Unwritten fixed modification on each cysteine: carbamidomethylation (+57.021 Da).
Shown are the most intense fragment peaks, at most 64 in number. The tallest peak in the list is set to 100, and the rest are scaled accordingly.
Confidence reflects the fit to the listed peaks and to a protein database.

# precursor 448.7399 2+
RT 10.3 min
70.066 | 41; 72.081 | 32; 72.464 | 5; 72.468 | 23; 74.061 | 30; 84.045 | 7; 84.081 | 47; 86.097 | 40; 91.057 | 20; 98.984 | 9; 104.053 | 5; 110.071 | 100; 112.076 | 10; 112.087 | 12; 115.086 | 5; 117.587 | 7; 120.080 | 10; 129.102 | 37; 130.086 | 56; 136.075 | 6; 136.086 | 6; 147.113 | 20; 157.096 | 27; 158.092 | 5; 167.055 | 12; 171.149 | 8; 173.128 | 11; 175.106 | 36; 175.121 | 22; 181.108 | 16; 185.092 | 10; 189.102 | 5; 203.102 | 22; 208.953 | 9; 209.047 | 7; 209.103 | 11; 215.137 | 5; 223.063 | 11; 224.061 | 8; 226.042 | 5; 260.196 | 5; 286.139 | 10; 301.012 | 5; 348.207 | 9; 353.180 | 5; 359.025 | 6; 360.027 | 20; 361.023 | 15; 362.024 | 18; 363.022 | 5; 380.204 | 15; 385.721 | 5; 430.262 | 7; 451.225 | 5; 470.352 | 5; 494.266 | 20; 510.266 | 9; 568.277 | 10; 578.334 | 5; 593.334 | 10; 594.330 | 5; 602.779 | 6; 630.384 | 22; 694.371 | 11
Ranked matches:
- TTTVSM(ox)IK | firm
Mods: oxidation on M6 | Calculated mass: 895.4685 Da | Error: -3.6 ppm | Bonds covered: 5 of 7 | Source protein: NADH-quinone oxidoreductase (nuoG, A0A0K2G7Z6) | Species: Nitrospira moscoviensis | Precursor neutral mass: 895.465 Da | Order not fixed by the main ion series: S5-M6
Peaks accounted for: 72.08 = immonium V | 74.06 = a1 | 84.08 = immonium K-17 | 86.10 = immonium L/I | 104.05 = immonium M | 129.10 = y1-18 | 130.09 = y1-17 | 147.11 = y1 | 175.11 = a2 | 185.09 = b2-18 | 203.10 = b2 | 260.20 = y2 | 286.14 = b3-18 | 430.26 = y4-64 | 494.27 = y4 | 593.33 = y5 | 630.38 = y6-64 | 694.37 = y6

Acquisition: The sample derives from Nitrospira moscoviensis. Sample details: run type: fraction series; strain: M-1; genome: NZ_CP011801.1; material: cells; medium: NOB mineral salts medium with nitrite; setting: membrane bioreactor, steady state; extract: soluble protein fraction, high pH reversed-phase fractionated; fraction: high pH fraction 3. Digested with trypsin. Acquisition instrument: Q Exactive.